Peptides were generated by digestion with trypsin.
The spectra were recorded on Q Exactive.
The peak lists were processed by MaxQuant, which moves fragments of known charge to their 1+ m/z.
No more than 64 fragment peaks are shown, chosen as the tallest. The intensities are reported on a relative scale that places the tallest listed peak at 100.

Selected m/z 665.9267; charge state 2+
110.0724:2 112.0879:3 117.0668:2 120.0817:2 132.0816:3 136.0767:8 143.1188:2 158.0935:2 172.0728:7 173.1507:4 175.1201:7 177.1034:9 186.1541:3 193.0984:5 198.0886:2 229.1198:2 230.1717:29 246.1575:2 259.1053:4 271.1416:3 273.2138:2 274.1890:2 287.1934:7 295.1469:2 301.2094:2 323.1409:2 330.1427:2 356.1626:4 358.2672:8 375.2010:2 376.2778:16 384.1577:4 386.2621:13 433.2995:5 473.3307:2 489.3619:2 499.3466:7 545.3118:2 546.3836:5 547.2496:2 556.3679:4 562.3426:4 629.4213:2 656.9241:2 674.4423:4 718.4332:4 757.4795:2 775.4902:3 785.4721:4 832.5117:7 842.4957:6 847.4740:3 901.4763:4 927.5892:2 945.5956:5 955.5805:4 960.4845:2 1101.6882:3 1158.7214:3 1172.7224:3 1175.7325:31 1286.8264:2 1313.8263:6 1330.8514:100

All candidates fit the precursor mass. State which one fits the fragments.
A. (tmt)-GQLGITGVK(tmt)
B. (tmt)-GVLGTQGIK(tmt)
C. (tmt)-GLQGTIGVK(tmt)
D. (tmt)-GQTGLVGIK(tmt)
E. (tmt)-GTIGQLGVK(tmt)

B, i.e. (tmt)-GVLGTQGIK(tmt).

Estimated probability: 99%
Peak assignments:
ion	m/z
y1 +K(tmt)	376.2778
y2 +I	489.3619
y3 +G	546.3836
y4 +Q	674.4423
y5 +T	775.4902
y6 +G	832.5117
y7 +L	945.5956
b1 +(tmt)-G	287.1934
b2 +V	386.2621
b3 +L	499.3466
b4 +G	556.3679
b6 +TQ	785.4721
b7 +G	842.4957
b8 +I	955.5805
y5-H2O	757.4795
y7-H2O	927.5892
a2	358.2672
parent-H2O^2+	656.9241
parent	1330.8514
whole tag	230.1717